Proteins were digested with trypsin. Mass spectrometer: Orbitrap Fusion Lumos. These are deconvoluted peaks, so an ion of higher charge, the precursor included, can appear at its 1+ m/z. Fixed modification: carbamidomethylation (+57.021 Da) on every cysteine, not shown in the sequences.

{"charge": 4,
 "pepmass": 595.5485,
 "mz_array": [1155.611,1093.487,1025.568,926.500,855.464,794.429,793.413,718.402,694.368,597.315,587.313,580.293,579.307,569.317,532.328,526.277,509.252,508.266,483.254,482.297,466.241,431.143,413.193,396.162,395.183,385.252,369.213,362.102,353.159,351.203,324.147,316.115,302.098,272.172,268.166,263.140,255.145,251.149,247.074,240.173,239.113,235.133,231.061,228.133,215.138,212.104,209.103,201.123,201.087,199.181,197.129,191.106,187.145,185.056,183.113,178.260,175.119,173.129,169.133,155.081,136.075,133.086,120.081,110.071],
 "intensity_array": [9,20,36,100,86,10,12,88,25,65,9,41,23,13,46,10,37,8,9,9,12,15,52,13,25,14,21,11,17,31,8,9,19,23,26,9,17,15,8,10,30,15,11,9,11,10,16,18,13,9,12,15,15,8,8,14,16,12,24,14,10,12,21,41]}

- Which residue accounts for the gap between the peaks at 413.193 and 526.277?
  The separation is 113.084, consistent with leucine or isoleucine (L/I) at residue mass 113.084.

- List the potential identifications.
  QFHLAPVMDDAEVAHWFLPR (0.99)

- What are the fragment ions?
  y1 (175.119); y2 (272.172); y3 (385.252); y4 (532.328); y5 (718.402); y6 (855.464); y7 (926.500); y8 (1025.568); b3 (413.193); b4 (526.277); b5 (597.315); b6 (694.368); y2-NH3 (255.145); b3-H2O (395.183); b4-H2O (508.266); b4-NH3 (509.252); b5-H2O (579.307); b5-NH3 (580.293); a5 (569.317); internal PV-CO (169.133); internal PV (197.129); internal AE (201.087); internal AH (209.103); internal DD (231.061); internal MD (247.074); internal HL (251.149); internal APV (268.166); internal DDA (302.098); internal DAE (316.115); internal HW (324.147); internal MDD (362.102); internal DDAE (431.143); immonium H (110.071); immonium F (120.081)

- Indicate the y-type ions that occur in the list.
  y1, y2, y3, y4, y5, y6, y7 and y8.

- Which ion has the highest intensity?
  Assignment for m/z 926.500: y7, i.e. the last 7 residues (AHWFLPR), charge 1+.

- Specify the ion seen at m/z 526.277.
  m/z 526.277 = b4; the first 4 residues (QFHL), charge 1+.

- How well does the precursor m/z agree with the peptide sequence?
  m/z (calc) = 595.5480; error = +0.8 ppm.